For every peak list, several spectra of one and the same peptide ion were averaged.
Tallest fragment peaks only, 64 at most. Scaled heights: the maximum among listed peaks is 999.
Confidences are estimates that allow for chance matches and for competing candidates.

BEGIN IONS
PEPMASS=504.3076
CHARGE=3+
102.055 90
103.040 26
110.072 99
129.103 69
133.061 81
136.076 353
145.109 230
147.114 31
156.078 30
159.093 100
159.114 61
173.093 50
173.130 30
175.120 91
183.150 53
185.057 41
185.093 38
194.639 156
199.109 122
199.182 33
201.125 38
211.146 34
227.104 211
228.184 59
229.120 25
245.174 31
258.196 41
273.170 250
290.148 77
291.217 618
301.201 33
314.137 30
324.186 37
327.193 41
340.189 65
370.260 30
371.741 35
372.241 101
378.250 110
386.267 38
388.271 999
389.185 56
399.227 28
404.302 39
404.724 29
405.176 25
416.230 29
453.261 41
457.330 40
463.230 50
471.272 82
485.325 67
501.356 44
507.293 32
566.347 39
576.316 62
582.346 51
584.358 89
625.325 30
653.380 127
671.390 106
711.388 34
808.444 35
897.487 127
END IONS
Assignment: [iTRAQ4plex]-QPTISPELIPK[iTRAQ4plex] (prob. 0.99)
PTMs: an iTRAQ 4-plex tag on the N-terminus and an iTRAQ 4-plex tag on K11
Chemical formula: C64[13C]6H119N15[15N]2O19
Calculated monoisotopic mass: 1509.9010 Da
Share of listed intensity explained: 63%
Cleavages seen: 8 of 10
Fragment annotation: 388.27 -> y2, 291.22 -> y1, 273.17 -> b1, 145.11 -> whole tag, 227.10 -> PE internal, 194.64 -> y2^2, 653.38 -> b5-H2O, 897.49 -> b7, 199.11 -> PT internal, 671.39 -> b5, 102.06 -> imm E, 584.36 -> b4, 471.27 -> b3, 340.19 -> PEL internal, 183.15 -> IP-CO internal, 501.36 -> y3, 453.26 -> b3-H2O, 566.35 -> b4-H2O, 201.13 -> IS internal, 185.09 -> SP internal, 211.15 -> IP internal, 245.17 -> a1, 370.26 -> y2-H2O, 314.14 -> SPE internal, 173.13 -> IS-CO internal, 625.33 -> PTISPE internal, 399.23 -> PTIS internal

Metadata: The sample was taken from Plasmodium falciparum. Acquired with HCD fragmentation.